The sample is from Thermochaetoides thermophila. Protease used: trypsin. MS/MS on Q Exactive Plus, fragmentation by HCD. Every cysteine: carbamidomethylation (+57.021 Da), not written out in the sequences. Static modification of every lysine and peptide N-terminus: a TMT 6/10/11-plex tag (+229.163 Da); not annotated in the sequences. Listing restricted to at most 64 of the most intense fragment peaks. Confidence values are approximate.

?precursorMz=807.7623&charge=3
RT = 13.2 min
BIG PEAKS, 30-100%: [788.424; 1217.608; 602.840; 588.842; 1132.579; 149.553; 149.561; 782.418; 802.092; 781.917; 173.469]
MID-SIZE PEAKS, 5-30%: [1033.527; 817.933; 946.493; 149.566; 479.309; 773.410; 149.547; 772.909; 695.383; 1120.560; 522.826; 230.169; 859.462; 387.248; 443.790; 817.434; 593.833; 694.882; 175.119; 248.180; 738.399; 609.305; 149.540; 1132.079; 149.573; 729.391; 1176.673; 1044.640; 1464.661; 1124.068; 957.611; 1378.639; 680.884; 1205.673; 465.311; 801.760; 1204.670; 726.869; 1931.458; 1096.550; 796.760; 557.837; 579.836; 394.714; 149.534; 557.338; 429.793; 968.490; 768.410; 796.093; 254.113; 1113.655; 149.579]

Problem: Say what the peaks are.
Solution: 175.119 = y1 +R | 788.424 = y8 | 394.714 = y8^2 | 859.462 = y9 +A | 946.493 = y10 +S | 1033.527 = y11 +S | 1120.560 = y12 +S | 1217.608 = y13 +P | 609.305 = y13^2 | 1464.661 = y15 +SC | 387.248 = b3^2 +GKE | 443.790 = b4^2 +L | 957.611 = b5 +A | 479.309 = b5^2 | 1044.640 = b6 +S | 522.826 = b6^2 | 1204.670 = b7 +C | 602.840 = b7^2 | 694.882 = b9^2 +PS | 738.399 = b10^2 +S | 781.917 = b11^2 +S | 817.434 = b12^2 +A | 593.833 = b7-H2O^2 | 729.391 = b10-H2O^2 | 772.909 = b11-H2O^2 | 1176.673 = a7 | 801.760 = precursor-H2O^3 | 802.092 = precursor-NH3^3 | 230.169 = whole tag | 695.383 = b9^2 isotope | 773.410 = b11-H2O^2 isotope | 782.418 = b11^2 isotope | 817.933 = b12^2 isotope | 1205.673 = b7 isotope

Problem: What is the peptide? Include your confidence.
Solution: GKELASCPSSSAPSSISAAR
Confidence: confident, 99%
Other contenders: none close